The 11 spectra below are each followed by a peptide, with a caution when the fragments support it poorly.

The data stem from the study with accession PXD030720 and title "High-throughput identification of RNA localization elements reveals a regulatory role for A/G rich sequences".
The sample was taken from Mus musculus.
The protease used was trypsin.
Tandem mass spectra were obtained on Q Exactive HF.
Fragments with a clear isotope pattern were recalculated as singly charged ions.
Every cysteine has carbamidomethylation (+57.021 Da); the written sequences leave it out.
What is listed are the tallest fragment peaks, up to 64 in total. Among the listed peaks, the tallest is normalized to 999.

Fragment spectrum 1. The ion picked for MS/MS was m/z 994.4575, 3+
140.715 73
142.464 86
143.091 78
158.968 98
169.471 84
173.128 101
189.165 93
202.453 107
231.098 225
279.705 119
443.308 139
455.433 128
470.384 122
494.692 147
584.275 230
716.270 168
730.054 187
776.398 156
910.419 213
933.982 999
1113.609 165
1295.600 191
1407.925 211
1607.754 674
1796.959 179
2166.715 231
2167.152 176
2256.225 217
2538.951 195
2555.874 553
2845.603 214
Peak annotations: [(584.275, "y10 2+"), (1295.600, "y12 +GA"), (1607.754, "y15 +PSQ"), (910.419, "y17 2+ +PD"), (231.098, "b2 +TE")]
Peptide matches:
1. TELFSQEQQAPDPSQGAPNTNHNLDSR (confidence 60%)

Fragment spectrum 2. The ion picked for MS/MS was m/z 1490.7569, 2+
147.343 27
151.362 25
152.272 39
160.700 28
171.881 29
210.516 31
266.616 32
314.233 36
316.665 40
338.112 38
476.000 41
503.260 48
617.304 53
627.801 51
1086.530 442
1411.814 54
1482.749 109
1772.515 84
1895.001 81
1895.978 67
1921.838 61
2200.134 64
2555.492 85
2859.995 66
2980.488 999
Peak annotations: [(1086.530, "y10"), (617.304, "b5"), (1895.001, "b17"), (2200.134, "y21-NH3"), (2980.488, "p"), (503.260, "int(FQNI)")]
Peptide matches:
1. NFQNIFPPSATLHLSNIPPSVSEDDLK (confidence 60%)

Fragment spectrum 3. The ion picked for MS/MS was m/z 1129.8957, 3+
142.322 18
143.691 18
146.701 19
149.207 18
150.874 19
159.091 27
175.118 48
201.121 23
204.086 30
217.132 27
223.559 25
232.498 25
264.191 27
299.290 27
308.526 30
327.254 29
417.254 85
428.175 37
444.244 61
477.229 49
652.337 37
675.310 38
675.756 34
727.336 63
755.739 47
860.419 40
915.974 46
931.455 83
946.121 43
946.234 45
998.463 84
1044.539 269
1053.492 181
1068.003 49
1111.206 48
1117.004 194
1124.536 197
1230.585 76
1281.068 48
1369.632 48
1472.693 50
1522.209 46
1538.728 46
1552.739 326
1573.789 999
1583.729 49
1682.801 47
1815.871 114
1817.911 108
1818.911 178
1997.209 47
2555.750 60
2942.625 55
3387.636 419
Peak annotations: [(175.118, "y1 +R"), (417.254, "y3 +NK"), (860.419, "y7"), (931.455, "y8 +A"), (1044.539, "y9 +I"), (1573.789, "y14"), (1817.911, "y16 +PF"), (444.244, "b4"), (727.336, "b13-H2O 2+"), (1552.739, "b14-H2O"), (3387.636, "p"), (675.310, "int(PFPEGF)"), (1818.911, "y16 M+1")]
Peptide matches:
1. TTQLIEMLHADMSVPFPEGFVIANDVDNKR (confidence 90%)
Error: +0.4 ppm
Share of listed intensity explained: 56%
Protein: RNA cytosine C(5)-methyltransferase NSUN2 (Nsun2, Q1HFZ0)
Residues the ladder does not order: T1-L4, I5-V14, P15-F16, P17-V21, N24-D27, N28-K29

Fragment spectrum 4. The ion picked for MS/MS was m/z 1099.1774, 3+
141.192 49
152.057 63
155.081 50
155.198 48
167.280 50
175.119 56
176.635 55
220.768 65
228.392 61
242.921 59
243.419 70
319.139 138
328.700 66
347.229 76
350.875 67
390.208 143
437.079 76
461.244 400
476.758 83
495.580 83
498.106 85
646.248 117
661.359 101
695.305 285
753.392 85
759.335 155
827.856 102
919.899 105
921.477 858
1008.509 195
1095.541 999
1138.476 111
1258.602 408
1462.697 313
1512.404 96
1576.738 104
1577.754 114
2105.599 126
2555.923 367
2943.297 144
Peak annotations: [(175.119, "y1 +R"), (390.208, "y3 +TN"), (461.244, "y4 +A"), (661.359, "y6 +SL"), (921.477, "y8 +PY"), (1008.509, "y9 +S"), (1095.541, "y10 +S"), (1258.602, "y11 +Y"), (1462.697, "y13 +GF"), (1576.738, "y14 +N"), (646.248, "b7"), (759.335, "b8 +L"), (1138.476, "b11 +TYD"), (319.139, "int(NGF)"), (1577.754, "y14 M+1")]
Peptide matches:
1. EGEAGMALTYDPTAALQNGFYSSPYSLATNR (confidence 90%)
Error: -1.1 ppm
Share of listed intensity explained: 64%
Protein: RNA-binding motif, single-stranded-interacting protein 3 (Rbms3, Q8BWL5)
Residues the ladder does not order: E1-A7, T9-D11, P12-Q17, G19-F20, P24-Y25, S26-L27, T29-N30

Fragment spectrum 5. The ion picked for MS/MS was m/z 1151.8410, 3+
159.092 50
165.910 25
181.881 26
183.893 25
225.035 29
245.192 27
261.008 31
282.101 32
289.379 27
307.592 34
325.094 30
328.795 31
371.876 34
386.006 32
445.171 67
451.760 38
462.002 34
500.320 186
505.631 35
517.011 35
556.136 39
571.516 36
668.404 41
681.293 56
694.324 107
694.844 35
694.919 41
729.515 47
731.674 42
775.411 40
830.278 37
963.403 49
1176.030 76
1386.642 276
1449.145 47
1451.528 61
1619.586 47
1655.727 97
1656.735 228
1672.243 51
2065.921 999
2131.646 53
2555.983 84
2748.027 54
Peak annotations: [(500.320, "y4"), (1386.642, "y12"), (1655.727, "y15 +PGD"), (2065.921, "y19"), (445.171, "b3 +WEE"), (159.092, "immonium W")]
Peptide matches:
1. WEELSTSGSQPDAPPDTPGDPEEGEDTEPQKK (confidence 60%)

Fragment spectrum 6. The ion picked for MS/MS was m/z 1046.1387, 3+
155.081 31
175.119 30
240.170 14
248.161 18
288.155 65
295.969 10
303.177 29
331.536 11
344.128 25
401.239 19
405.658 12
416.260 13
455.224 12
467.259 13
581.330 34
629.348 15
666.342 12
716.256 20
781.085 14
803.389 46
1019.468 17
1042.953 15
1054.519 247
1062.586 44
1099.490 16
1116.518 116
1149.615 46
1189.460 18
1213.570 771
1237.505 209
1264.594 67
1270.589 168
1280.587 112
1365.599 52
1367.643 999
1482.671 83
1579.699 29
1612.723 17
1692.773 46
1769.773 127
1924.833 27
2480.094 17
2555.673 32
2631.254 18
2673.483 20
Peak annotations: [(175.119, "y1 +R"), (303.177, "y2 +Q"), (416.260, "y3 +L"), (803.389, "y6 +EEE"), (1019.468, "y8 +SE"), (1116.518, "y9 +P"), (1213.570, "y10 +P"), (1270.589, "y11 +G"), (1367.643, "y12 +P"), (1482.671, "y13 +D"), (581.330, "b6"), (1054.519, "b11"), (1769.773, "b17"), (1099.490, "y9-NH3"), (1264.594, "b13-H2O"), (155.081, "int(GP)"), (344.128, "int(DPM)"), (716.256, "int(PMDQED)")]
Peptide matches:
1. LPIEGAGPFGDPMDQEDPGPPSEEEELQR (confidence 90%)
Error: -1.2 ppm
Share of listed intensity explained: 76%
Protein: DNA polymerase subunit gamma-1 (Polg, P54099)
Residues the ladder does not order: L1-A6, G7-D11, P12-E16, S22-E23

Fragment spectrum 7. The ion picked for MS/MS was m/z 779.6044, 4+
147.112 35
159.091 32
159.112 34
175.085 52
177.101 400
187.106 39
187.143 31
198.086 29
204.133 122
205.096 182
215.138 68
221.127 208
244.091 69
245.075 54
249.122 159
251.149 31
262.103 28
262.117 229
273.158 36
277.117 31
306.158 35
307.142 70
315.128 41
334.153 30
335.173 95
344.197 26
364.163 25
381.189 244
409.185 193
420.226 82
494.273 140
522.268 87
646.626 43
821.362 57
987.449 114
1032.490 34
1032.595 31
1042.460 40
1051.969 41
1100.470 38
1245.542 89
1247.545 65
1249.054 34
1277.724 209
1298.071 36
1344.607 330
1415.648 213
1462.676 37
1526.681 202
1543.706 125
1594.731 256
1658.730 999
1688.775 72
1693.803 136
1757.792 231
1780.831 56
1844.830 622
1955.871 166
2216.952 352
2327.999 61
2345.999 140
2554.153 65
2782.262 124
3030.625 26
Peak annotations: [(147.112, "y1 +K"), (204.133, "y2 +G"), (335.173, "y3 +M"), (1245.542, "y10"), (1344.607, "y11 +V"), (1415.648, "y12 +A"), (1543.706, "y13 +Q"), (1658.730, "y14 +D"), (1757.792, "y15 +V"), (1844.830, "y16 +S"), (2216.952, "y19 +DEQ"), (2345.999, "y20 +E"), (205.096, "b2 +GF"), (262.117, "b3 +G"), (409.185, "b4 +F"), (522.268, "b5 +I"), (187.106, "y2-NH3"), (1526.681, "y13-NH3"), (1594.731, "y14-CH4SO"), (821.362, "y14-NH3 2+"), (1693.803, "y15-CH4SO"), (1780.831, "y16-CH4SO"), (1955.871, "y17-NH3"), (1042.460, "y18-H2O 2+"), (1100.470, "y19-NH3 2+"), (2327.999, "y20-H2O"), (177.101, "a2"), (381.189, "a4"), (494.273, "a5"), (187.143, "int(IT-CO)"), (215.138, "int(IT)"), (221.127, "int(TF-CO)"), (244.091, "int(DQ)"), (245.075, "int(ED)"), (249.122, "int(TF)"), (277.117, "int(FE)"), (315.128, "int(DQA)")]
Peptide matches:
1. GFGFITFEDEQSVDQAVNM(ox)HFHDIMGK (confidence 98%)
Error: +1.1 ppm
Share of listed intensity explained: 82%
Protein: DAZ-associated protein 1 (Dazap1, Q9JII5)
Residues the ladder does not order: G1-F2, T6-F7, D9-Q11, N18-I24

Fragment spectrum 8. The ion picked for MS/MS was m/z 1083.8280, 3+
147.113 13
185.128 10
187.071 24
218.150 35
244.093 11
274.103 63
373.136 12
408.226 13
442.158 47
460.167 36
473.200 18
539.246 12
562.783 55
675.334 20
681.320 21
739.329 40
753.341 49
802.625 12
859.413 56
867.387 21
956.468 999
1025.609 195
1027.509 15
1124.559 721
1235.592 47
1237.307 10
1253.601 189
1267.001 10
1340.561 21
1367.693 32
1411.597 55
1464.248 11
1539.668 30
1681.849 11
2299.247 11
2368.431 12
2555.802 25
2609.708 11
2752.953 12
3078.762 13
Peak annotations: [(147.113, "y1 +K"), (218.150, "y2 +A"), (675.334, "y6"), (859.413, "y8 +PS"), (956.468, "y9 +P"), (1027.509, "y10 +A"), (1124.559, "y11 +P"), (562.783, "y11 2+"), (1253.601, "y12 +E"), (187.071, "b2 +GE"), (244.093, "b3 +G"), (373.136, "b4 +E"), (460.167, "b5 +S"), (753.341, "b8 +PPV"), (867.387, "b9 +N"), (1340.561, "b14"), (1411.597, "b15 +A"), (1539.668, "b17 +GA"), (1235.592, "y12-H2O"), (442.158, "b5-H2O"), (185.128, "int(AI)"), (274.103, "int(GES)"), (408.226, "int(PPVN)"), (539.246, "int(PPSQE)")]
Peptide matches:
1. GEGESPPVNGTDEAAGATGDAIEPAPPSQEAEAK (confidence 99%)
Error: +0.9 ppm
Share of listed intensity explained: 85%
Protein: MARCKS-related protein (Marcksl1, P28667)
Residues the ladder does not order: G1-E2, P6-V8, G10-A14, G16-A17, T18-I22, P27-S28, Q29-E32

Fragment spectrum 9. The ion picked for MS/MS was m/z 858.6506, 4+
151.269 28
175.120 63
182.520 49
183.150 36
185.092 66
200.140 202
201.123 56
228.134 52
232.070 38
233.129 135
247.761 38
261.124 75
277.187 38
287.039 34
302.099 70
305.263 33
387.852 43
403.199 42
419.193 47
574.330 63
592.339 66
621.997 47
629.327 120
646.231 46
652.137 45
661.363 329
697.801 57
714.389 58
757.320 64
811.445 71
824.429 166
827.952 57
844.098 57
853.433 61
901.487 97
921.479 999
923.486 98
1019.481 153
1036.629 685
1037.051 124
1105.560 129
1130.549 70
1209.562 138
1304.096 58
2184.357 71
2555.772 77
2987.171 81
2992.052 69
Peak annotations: [(175.120, "y1 +R"), (574.330, "y5"), (661.363, "y6 +S"), (824.429, "y7 +Y"), (921.479, "y8 +P"), (1105.560, "y10 +PS"), (302.099, "b3 +DGE"), (1130.549, "y21-H2O 2+"), (757.320, "b8-H2O"), (403.199, "int(GMTL)")]
Peptide matches:
1. DGEAGMTLTYDPTTAALHNGFYPSPYSIATNR (confidence 60%)

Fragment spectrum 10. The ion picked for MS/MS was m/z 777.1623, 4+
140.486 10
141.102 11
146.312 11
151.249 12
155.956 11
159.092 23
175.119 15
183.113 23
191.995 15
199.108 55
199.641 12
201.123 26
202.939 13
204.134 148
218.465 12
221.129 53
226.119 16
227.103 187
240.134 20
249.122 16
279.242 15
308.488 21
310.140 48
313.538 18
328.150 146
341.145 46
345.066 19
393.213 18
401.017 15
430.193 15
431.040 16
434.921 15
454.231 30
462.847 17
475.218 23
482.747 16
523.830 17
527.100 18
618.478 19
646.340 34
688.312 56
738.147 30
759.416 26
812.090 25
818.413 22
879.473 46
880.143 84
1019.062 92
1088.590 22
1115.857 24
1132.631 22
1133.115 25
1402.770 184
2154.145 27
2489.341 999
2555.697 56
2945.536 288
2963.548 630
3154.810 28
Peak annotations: [(204.134, "y2 +GK"), (646.340, "y6"), (759.416, "y7 +L"), (1402.770, "y14"), (2489.341, "y24"), (879.473, "y25 3+ +F"), (2963.548, "y28 +PET"), (240.134, "b3 +AAP"), (2945.536, "y28-H2O"), (199.108, "int(PE-CO)"), (221.129, "int(TF-CO)"), (226.119, "int(PQ)"), (227.103, "int(PE)"), (249.122, "int(TF)"), (310.140, "int(PET-H2O)"), (328.150, "int(PET)"), (341.145, "int(PQD)"), (454.231, "int(PQDI)"), (475.218, "int(PETF)")]
Peptide matches:
1. AAPETFPQDIFSTGLKPVGGPVHLDVLDGK (confidence 90%)
Error: +0.6 ppm
Share of listed intensity explained: 76%
Protein: MAP7 domain-containing protein 2 (Map7d2, A2AG50)
Residues the ladder does not order: E4-T5, P7-K16, P17-H23, D25-D28, G29-K30

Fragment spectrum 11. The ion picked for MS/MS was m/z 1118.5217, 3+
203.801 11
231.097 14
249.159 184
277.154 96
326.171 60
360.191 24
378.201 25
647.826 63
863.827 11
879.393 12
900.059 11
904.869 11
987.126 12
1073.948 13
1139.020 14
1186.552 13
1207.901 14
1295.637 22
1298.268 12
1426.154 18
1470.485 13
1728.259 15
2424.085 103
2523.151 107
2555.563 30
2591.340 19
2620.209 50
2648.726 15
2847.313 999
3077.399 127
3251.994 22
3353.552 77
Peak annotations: [(647.826, "y11 2+"), (2847.313, "y24"), (3077.399, "y26 +TE"), (277.154, "b2 +YI"), (378.201, "b3 +T"), (231.097, "y4-NH3 2+"), (360.191, "b3-H2O"), (249.159, "a2"), (3353.552, "p"), (326.171, "int(PEV)")]
Peptide matches:
1. YITEPEVVFEEHEVNEDIRPMTAFESDK (confidence 60%)